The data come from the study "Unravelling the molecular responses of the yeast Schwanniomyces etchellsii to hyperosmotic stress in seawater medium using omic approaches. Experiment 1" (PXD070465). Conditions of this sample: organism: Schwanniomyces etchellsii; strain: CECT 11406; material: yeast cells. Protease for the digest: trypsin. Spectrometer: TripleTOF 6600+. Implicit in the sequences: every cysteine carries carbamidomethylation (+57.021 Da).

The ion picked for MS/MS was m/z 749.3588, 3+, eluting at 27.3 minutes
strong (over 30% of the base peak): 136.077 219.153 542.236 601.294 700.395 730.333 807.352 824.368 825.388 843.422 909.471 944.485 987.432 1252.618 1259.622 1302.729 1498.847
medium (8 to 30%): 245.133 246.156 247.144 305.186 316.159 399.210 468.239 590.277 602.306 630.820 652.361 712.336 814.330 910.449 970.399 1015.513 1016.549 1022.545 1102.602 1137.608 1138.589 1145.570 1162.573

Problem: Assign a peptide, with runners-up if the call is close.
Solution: CPLGNPANYPFATIEPEEAR, probability 0.99

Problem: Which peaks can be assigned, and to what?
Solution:
mz,ion
246.156,y(2)
601.294,y(5)
730.333,y(6)
843.422,y(7)
1015.513,y(9)
1162.573,y(10)
1259.622,y(11)
542.236,b(5)
824.368,b(8)
987.432,b(9)
807.352,b(8)-17
970.399,b(9)-17
136.077,imm Y
Probable co-eluting peptide: FVDDLEQALYASK (2+, m/z 749.87): b(2) 247.144, b(5) 590.277, y(6) 652.361, y(8) 909.471, y(9) 1022.545